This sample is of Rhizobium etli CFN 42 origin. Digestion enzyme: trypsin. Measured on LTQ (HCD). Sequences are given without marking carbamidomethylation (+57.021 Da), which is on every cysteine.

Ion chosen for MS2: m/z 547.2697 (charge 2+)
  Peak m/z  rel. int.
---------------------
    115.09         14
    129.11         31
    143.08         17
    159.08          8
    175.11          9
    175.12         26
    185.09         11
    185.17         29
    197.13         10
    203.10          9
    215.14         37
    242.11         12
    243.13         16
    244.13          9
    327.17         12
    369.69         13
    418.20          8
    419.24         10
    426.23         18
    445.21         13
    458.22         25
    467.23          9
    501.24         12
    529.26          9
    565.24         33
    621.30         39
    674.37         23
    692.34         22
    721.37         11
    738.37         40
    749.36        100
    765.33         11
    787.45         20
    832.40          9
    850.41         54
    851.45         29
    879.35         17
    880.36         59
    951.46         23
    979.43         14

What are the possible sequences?
AATTGASDMLR
ID confidence: 99%

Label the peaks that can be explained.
{"115.09": "a2", "143.08": "b2", "175.12": "y1", "244.13": "b3", "327.17": "b4-18", "419.24": "y3", "467.23": "y9-18^2", "621.30": "y5", "692.34": "y6", "749.36": "y7", "832.40": "y8-18", "850.41": "y8", "951.46": "y9"}

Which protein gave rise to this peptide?
DNA mismatch repair protein MutL (mutL, Q2KBX7), residues 331 to 341.

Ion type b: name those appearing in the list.
b2 and b3.

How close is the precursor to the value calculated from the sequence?
The expected m/z is 547.2690, making the error +1.4 ppm.

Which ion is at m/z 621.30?
That peak, m/z 621.30, is y5: the last 5 residues (SDMLR), charge 1+.